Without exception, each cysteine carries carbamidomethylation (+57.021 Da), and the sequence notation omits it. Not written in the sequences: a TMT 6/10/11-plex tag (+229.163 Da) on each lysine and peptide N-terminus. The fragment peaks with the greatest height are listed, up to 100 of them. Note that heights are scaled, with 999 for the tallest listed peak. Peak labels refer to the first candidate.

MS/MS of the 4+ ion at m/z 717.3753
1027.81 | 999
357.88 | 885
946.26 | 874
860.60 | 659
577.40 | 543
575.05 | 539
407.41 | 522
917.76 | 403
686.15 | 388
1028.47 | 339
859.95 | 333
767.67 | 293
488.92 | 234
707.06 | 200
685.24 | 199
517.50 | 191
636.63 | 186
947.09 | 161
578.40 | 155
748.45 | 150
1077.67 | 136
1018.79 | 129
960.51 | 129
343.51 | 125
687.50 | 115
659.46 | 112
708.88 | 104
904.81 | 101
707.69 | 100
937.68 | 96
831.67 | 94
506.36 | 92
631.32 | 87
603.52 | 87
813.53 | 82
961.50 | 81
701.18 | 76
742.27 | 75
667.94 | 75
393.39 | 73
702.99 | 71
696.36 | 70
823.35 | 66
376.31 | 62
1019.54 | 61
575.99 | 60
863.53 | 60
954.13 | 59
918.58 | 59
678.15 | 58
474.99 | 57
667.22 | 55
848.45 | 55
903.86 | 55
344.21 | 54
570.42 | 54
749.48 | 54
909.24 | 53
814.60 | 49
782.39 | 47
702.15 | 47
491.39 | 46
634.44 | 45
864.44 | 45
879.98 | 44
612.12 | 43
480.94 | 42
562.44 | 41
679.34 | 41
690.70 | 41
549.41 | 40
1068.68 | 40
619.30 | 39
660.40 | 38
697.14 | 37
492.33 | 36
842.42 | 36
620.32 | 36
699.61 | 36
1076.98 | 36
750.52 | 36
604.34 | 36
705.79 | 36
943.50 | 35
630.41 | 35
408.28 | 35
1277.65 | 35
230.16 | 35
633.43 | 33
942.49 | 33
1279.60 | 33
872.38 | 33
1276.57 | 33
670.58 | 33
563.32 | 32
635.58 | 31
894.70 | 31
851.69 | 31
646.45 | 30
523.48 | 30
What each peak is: y1 = 376.31, y3 = 619.30, y4 = 748.45, y5 = 863.53, y6 = 960.51, y7^2+ = 659.46, y9^2+ = 767.67, y10^2+ = 831.67, y11^2+ = 859.95, y12^2+ = 917.76, y13^2+ = 946.26, y13^3+ = 631.32, y14^2+ = 1027.81, b1 = 343.51, b2 = 506.36, b3 = 577.40, b4^2+ = 357.88, b5 = 813.53, b5^2+ = 407.41, b6^2+ = 488.92, b7^2+ = 517.50, b8^2+ = 575.05, b9^2+ = 603.52, b13^2+ = 954.13, b13^3+ = 636.63, y6-H2O = 942.49, y14-H2O^2+ = 1018.79, a3 = 549.41, b3 M+1 = 578.40, y4 M+1 = 749.48, b5 M+1 = 814.60, y6 M+1 = 961.50
Top hit: LYAHVYGN(deam)GQSEKPDENEK
Confidence: secure, 98%
Mods: deamidation on N8
Precursor error: -1.1 ppm
Bonds covered: 16 of 18
Protein match: Tetratricopeptide repeat protein 27 (TTC27, Q6P3X3)
Organism: Homo sapiens
Measured neutral mass: 2865.472 Da
Residues the ladder does not order: S11-E12, N17-E18

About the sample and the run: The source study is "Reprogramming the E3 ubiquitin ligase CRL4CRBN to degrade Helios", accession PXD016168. The analysed material came from Homo sapiens. Experimental condition: run type: fraction series; strain: Jurkat; material: cells; health: T-cell acute lymphoblastic leukemia cell line; time: 4 hours; tmt channels: vehicle (DMSO) x3, ALV1 1 µM, ALV2 1 µM; fraction: 8. Proteins were subjected to digestion with trypsin. Acquired on Orbitrap Fusion Lumos with CID. Fragment m/z values are accurate only to about 0.5.